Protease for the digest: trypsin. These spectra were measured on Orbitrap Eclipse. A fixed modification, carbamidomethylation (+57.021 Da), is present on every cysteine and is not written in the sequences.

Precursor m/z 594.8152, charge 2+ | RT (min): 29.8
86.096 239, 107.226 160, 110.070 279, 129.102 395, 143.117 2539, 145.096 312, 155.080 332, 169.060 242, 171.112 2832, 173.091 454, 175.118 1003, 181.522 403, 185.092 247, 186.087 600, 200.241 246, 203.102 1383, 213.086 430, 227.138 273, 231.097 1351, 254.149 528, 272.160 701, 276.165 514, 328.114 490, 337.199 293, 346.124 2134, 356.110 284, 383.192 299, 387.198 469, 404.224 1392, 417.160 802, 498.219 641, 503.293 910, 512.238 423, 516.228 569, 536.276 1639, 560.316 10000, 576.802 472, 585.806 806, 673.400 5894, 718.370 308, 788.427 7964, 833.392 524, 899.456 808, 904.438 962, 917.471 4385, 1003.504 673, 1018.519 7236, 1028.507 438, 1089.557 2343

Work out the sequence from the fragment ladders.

Precursor record: m/z 594.8152 | charge 2+ | neutral mass 1187.616 Da.

y-ion ladder, read starting at the C-terminus, from H2O plus a proton (19.018):
y1 175.118: +156.100 = R
y2 276.165: +101.047 = T
y3 404.224: +128.059 = Q
y4 503.293: +99.069 = V
y5 560.316: +57.023 = G
y6 673.400: +113.084 = L/I
y7 788.427: +115.027 = D
y8 917.471: +129.044 = E
y9 1018.519: +101.048 = T
y10 1089.557: +71.038 = A
Spacing between the final y ion and MH+: 99.07 = V

b-ion series, N-terminus onward, starting at 1.007 (a proton):
b2 171.112: +170.105 = a gap that may be A + V, or G + L/I (this step gives no order)
b3 272.160: +101.048 = T
b5 516.228: +244.068 = a gap that may be D + E (this step gives no order)

The matching sequence is VATEDIGVQTR, which has a calculated mass of 1187.615 Da. The mass differences alone cannot distinguish L from I.

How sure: near certain
Peak labels:
86.096 Imm-L/I
143.117 a2
145.096 int(AT-CO)
155.080 int(AT-H2O)
171.112 b2
173.091 int(AT)
175.118 y1
203.102 int(TE-CO)
213.086 int(TE-H2O)
231.097 int(TE)
254.149 b3-H2O
272.160 b3
276.165 y2
328.114 int(TED-H2O)
337.199 y6 2+
346.124 int(TED)
383.192 b4-H2O
387.198 y3-NH3
404.224 y3
417.160 int(ATED)
498.219 b5-H2O
503.293 y4
516.228 b5
536.276 y10-H2O 2+
560.316 y5
585.806 precursor-H2O 2+
673.400 y6
788.427 y7
899.456 y8-H2O
917.471 y8
1018.519 y9
1089.557 y10